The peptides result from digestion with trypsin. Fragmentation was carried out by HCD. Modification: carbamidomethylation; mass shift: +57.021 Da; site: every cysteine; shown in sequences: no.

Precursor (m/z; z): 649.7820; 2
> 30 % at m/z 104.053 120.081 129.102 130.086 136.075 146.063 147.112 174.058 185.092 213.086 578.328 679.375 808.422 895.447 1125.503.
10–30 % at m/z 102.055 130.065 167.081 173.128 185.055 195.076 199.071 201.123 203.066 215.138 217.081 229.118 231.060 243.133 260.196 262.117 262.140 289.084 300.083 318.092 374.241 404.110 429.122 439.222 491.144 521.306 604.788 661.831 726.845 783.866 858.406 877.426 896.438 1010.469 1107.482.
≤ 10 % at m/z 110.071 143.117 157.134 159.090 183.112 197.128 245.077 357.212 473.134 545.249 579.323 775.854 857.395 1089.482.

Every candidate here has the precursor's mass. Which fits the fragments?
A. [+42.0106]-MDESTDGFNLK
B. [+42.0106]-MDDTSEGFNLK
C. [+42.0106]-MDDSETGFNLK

The answer is [+42.0106]-MDDSETGFNLK, option C.

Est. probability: 0.99
Assignments:
  102.055 imm(E)
  104.053 imm(M)
  120.081 imm(F)
  129.102 y1-H2O
  130.086 y1-NH3
  146.063 a1
  147.112 y1
  174.058 b1
  185.055 internal DS-H2O
  199.071 internal SE-H2O
  203.066 internal DS
  217.081 internal SE
  231.060 internal DD
  260.196 y2
  262.117 internal FN
  289.084 b2
  300.083 internal DDS-H2O
  318.092 internal DDS
  357.212 y3-NH3
  374.241 y3
  404.110 b3
  439.222 y8-H2O^2+
  473.134 b4-H2O
  491.144 b4
  521.306 y4
  578.328 y5
  679.375 y6
  808.422 y7
  895.447 y8
  1010.469 y9
  1107.482 y10-H2O
  1125.503 y10